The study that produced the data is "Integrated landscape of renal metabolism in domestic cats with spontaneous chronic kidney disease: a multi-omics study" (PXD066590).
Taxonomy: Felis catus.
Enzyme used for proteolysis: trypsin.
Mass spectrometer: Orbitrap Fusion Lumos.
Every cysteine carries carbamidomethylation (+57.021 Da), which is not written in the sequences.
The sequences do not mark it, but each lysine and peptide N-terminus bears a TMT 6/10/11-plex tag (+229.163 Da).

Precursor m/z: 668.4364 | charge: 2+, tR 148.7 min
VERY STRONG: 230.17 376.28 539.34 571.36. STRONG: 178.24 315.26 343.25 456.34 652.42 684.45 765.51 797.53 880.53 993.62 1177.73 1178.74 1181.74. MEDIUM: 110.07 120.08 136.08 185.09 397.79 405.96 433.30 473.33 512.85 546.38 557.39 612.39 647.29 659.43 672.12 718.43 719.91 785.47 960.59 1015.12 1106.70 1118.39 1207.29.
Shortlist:
#1 LLDLLYK, probability 99%
Modifications: only the fixed ones; Mass error: +0.2 ppm; Protein match: Adenosine deaminase (ADA, A0ABI7YI20); Residues: 343-349
Peak annotations: b3 = 571.36 | intact tag = 230.17 | y2 = 539.34 | y1 = 376.28 | y4 = 765.51 | b1 = 343.25 | b5 = 797.53 | b4 = 684.45 | y6 = 993.62 | y5 = 880.53 | y3 = 652.42 | a1 = 315.26 | b2 = 456.34 | b6 = 960.59 | immonium Y = 136.08 | precursor-18^2+ = 659.43